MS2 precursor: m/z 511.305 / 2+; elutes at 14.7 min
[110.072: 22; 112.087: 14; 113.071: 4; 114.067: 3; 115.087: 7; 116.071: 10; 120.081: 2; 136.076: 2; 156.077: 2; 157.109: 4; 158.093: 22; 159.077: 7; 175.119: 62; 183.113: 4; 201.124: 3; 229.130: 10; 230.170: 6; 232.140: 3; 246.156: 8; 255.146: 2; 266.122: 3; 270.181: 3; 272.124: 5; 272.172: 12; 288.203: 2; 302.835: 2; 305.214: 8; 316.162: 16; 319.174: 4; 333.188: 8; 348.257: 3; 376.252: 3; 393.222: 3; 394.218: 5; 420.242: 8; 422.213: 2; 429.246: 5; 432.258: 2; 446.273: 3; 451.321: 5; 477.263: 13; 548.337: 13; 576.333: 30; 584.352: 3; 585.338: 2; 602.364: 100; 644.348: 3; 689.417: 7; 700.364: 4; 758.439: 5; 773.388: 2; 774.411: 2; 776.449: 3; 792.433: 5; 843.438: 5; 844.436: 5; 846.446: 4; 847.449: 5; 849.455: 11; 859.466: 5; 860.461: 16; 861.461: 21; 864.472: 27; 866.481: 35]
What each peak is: 602.364: y6 | 175.119: y1 | 576.333: b3 | 158.093: y1-NH3 | 316.162: y3-NH3 | 112.087: imm R-NH3 | 548.337: a3 | 477.263: b2 | 229.130: y2-NH3 | 420.242: b1 | 333.188: y3 | 305.214: intact tag | 246.156: y2 | 689.417: b4 | 159.077: internal SA | 758.439: b5-H2O | 429.246: y4-NH3 | 183.113: internal IS-H2O | 157.109: y1-H2O | 446.273: y4 | 201.124: internal IS | 584.352: y6-H2O | 776.449: b5 | 270.181: internal GVI | 585.338: y6-NH3
Plausible peptides:
1. [TMTpro]-DGVISAR [firm, 99%]
Elemental formula: C37[13C]7H77N11[15N]2O14; Monoisotopic mass: 1020.5888 Da; Explained intensity: 58%; Species: Mus musculus; Neutral mass: 1020.595 Da; Residues the ladder does not order: none

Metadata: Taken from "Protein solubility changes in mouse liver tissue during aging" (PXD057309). Species of origin: Mus musculus. Recorded for this sample: run type: fraction series; material: liver; fraction: 22. The peptides result from digestion with trypsin. Instrument: Orbitrap Exploris 480; fragmentation: HCD.